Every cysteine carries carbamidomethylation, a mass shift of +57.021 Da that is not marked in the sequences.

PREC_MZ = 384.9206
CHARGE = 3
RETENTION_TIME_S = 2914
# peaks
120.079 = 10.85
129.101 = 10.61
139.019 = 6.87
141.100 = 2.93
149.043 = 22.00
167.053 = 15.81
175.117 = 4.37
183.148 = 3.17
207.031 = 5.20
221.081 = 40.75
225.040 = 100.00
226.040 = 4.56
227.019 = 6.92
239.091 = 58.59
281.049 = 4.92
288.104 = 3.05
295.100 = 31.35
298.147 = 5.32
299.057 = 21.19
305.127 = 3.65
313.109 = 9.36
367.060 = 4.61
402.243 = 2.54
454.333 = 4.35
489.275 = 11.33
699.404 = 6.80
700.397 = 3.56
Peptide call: LLKVPISNIR - 0.90
PTMs: none
Calculated monoisotopic mass: 1151.7390 Da
Mass error: +0.8 ppm
Explained intensity: 7%
Backbone bonds with an ion: 4 of 9
Protein: Translation factor GUF1 homolog, chloroplastic (At5g08650, Q9FNM5)
Protein positions: 78-87
Taxon: Arabidopsis thaliana
Stretches of unproven order: L1-V4, P5-I6, N8-I9
Labelled peaks:
* 175.117 = y1
* 402.243 = y3
* 454.333 = b4
* 489.275 = y4
* 699.404 = y6

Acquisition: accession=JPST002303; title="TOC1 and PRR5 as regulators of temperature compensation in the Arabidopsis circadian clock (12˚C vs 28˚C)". organism=Arabidopsis thaliana. The study asks how the Arabidopsis circadian clock keeps a period near 24 h across ambient temperatures, focusing on the clock proteins TOC1 and PRR5 and their temperature-dependent degradation by the E3 ligase LKP2. These proteomics runs compare plants at 12 °C and 28 °C. Protease for the digest: trypsin. For these measurements the instrument was Orbitrap Exploris 480 and fragmentation was done by HCD.